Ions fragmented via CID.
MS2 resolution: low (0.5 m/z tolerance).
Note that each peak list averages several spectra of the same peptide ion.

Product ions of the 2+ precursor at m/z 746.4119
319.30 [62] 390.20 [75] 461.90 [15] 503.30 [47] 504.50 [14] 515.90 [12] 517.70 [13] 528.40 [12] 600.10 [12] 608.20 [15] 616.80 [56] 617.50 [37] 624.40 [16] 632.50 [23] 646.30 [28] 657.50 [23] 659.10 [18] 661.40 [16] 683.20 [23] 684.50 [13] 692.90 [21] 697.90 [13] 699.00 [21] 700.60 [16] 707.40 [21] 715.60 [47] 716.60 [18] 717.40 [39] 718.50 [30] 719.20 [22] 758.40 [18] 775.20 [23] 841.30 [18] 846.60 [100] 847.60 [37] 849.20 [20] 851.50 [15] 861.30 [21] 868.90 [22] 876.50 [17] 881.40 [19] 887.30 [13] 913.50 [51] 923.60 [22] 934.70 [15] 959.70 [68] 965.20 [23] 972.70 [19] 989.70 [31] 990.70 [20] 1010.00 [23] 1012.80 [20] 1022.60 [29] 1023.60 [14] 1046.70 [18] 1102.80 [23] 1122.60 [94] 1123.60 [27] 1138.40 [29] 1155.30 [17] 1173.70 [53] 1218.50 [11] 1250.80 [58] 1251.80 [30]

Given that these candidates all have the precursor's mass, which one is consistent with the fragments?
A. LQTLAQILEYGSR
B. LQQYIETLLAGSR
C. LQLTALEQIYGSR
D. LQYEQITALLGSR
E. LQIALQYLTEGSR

The answer is B. b and y ions matched to peaks: 5 for A, 15 for B, 4 for C, 7 for D and 3 for E.

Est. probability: 99%
Peak labels: 319.30 y(3) | 390.20 y(4) | 503.30 y(5) | 717.40 y(7) | 846.60 y(8) | 959.70 y(9) | 1122.60 y(10) | 1250.80 y(11) | 646.30 b(5) | 876.50 b(7) | 989.70 b(8) | 1102.80 b(9) | 1173.70 b(10) | 758.40 b(6)-NH3 | 847.60 y(8) iso1 | 990.70 b(8) iso1 | 1123.60 y(10) iso1 | 1251.80 y(11) iso1